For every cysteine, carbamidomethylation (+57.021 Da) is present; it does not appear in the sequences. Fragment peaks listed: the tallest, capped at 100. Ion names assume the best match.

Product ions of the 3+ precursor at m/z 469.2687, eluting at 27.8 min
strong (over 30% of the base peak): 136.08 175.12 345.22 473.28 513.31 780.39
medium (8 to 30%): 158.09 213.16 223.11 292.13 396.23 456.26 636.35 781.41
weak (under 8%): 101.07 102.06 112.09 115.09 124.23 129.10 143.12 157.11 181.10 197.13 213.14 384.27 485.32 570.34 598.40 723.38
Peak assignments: 136.08 Imm-Y, 175.12 y1, 473.28 y4, 345.22 y3, 780.39 y7, 513.31 b4, 456.26 y4-NH3, 636.35 y5, 158.09 y1-NH3, 292.13 YQ internal, 157.11 y1-H2O, 723.38 y6, 102.06 Imm-E, 384.27 b3, 485.32 a4, 112.09 Imm-R-NH3, 101.07 Imm-Q
Best hit: RKVEIGSYQGIR
Estimated confidence: 0.99
Formula: C61H104N20O18
Bond coverage: 8 of 11
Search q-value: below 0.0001
Observed mass: 1404.784 Da
Residues the ladder does not order: R1-V3, G10-I11

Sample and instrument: This sample is of Microbacterium sp. LEw-1055 origin. Digest: trypsin. Source instrument: Q Exactive HF.